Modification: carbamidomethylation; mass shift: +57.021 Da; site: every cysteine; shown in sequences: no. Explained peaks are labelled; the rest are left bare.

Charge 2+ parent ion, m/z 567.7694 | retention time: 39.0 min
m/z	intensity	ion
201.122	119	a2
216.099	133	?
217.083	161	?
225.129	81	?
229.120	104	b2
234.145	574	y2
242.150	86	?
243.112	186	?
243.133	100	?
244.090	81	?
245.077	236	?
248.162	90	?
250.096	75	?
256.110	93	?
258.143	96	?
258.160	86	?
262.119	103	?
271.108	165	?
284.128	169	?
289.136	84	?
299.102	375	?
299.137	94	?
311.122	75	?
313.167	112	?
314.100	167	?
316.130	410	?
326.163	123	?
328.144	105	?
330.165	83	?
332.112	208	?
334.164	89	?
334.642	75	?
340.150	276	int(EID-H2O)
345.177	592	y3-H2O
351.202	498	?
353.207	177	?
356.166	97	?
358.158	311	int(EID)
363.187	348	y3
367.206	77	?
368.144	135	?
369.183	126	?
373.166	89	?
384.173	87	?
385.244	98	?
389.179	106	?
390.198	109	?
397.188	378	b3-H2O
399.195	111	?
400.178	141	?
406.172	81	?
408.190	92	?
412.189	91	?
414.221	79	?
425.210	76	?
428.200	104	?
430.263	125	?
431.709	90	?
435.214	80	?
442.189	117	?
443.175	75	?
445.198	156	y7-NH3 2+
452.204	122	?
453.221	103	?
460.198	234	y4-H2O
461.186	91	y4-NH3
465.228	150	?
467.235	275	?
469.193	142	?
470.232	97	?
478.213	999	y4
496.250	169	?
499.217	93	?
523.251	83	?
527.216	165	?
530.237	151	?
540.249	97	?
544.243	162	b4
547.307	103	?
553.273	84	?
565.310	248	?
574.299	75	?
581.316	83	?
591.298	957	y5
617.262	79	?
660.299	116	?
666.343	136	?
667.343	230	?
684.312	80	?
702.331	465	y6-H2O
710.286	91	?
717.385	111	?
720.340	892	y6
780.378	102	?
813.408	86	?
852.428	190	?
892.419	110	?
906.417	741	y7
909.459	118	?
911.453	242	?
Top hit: EVWEIDESK (very high, 99%)
Theoretical neutral mass: 1133.5241 Da
Error: +0.2 ppm
Share of listed intensity explained: 41%
Cleavages seen: 6 of 8
Neutral mass: 1133.524 Da
Residues the ladder does not order: E1-V2, S8-K9

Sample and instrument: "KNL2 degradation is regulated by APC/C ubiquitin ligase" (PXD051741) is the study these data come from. Biological source: Arabidopsis thaliana. Sample conditions: extract: IgG bead affinity purification, in-gel tryptic digest. The sample was digested using trypsin. Source instrument: maXis.